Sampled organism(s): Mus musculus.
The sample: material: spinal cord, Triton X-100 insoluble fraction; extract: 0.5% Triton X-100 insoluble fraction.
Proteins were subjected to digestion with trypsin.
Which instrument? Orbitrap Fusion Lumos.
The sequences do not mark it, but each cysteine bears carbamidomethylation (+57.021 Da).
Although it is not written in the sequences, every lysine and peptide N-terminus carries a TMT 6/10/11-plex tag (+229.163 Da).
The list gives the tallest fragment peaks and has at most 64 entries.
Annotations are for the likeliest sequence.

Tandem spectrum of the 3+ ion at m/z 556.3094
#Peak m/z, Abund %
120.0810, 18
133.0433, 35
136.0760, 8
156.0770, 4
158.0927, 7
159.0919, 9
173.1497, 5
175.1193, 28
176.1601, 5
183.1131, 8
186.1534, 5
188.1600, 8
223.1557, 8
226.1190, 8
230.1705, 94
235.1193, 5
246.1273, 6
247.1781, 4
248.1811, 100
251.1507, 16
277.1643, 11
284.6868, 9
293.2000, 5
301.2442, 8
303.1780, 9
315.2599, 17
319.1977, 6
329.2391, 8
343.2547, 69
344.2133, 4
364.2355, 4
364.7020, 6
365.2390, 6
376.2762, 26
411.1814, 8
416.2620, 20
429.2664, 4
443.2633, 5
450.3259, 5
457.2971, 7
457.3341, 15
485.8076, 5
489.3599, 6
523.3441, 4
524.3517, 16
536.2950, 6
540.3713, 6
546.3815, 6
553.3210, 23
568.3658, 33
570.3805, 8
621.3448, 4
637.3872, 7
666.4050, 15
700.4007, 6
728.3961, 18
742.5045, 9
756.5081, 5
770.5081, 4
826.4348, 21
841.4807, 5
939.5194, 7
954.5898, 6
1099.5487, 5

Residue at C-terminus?
R, that is, arginine.

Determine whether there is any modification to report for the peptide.
Modifications to report: none.

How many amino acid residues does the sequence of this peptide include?
Peptide length = 11 residues.

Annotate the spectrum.
- immonium C(cam), 133.04
- y1-17, 158.09
- y1, 175.12
- cleaved tag, 230.17
- y4^2+, 277.16
- y2, 303.18
- a1, 315.26
- b1, 343.25
- internal-IHL, 364.24
- internal-CIH, 411.18
- y3, 416.26
- y4-17, 536.30
- a3, 540.37
- y4, 553.32
- b3, 568.37
- y5, 666.41
- a4, 700.40
- b4, 728.40
- y6, 826.43
- b5, 841.48
- y7, 939.52
- y8, 1099.55

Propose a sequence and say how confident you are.
1. LPQCLCIHLQR (99%)

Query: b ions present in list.
b1, b3, b4 and b5.

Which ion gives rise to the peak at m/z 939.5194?
The m/z 939.5194 peak is y7, meaning the last 7 residues (LCIHLQR), charge 1+.

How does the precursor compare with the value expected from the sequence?
The theoretical value, m/z 556.3076, yields a relative error of +3.2 ppm.